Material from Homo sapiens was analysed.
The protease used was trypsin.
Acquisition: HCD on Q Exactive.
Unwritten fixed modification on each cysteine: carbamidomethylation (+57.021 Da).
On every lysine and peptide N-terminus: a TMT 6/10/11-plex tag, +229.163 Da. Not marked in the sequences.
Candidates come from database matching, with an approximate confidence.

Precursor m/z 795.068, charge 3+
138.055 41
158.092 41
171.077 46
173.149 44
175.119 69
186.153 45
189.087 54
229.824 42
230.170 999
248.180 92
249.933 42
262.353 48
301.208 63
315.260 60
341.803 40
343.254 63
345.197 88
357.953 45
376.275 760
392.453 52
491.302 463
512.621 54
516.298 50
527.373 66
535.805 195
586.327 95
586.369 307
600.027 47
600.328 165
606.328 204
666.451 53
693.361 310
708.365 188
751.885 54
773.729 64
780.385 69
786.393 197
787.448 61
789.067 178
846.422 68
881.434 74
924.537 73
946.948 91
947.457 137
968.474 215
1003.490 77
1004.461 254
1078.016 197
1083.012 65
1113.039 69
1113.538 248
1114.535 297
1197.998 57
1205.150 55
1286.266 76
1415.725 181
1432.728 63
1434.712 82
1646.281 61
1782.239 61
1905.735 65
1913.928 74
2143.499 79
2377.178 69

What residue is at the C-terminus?
K, that is, lysine.

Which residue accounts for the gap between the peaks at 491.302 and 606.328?
The separation is 115.026, consistent with aspartate (D) at residue mass 115.027.

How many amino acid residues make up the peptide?
Number of residues: 17.

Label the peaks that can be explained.
376.275 [y1], 491.302 [y2], 606.328 [y3], 693.361 [y4], 881.434 [y6], 968.474 [y7], 343.254 [b1], 527.373 [b3], 535.805 [b7(2+)], 600.328 [b8(2+)], 1415.725 [b10], 708.365 [b10(2+)], 751.885 [b11(2+)], 946.948 [b15(2+)], 1004.461 [b16(2+)], 666.451 [b4-17], 924.537 [b6-17], 786.393 [b12-18(2+)], 315.260 [a1], 789.067 [precursor-18(3+)], 171.077 [internal ST-18], 189.087 [internal ST], 230.170 [cleaved tag], 947.457 [b15(2+) isotope]

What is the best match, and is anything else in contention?
LLAREEEESESSTSDDK
Chance of being right: 0.99

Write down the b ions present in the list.
b1, b3, b7, b8, b10, b11, b15 and b16.

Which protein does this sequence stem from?
Transcription termination factor 4, mitochondrial (MTERF4, Q7Z6M4), residues 319 to 335.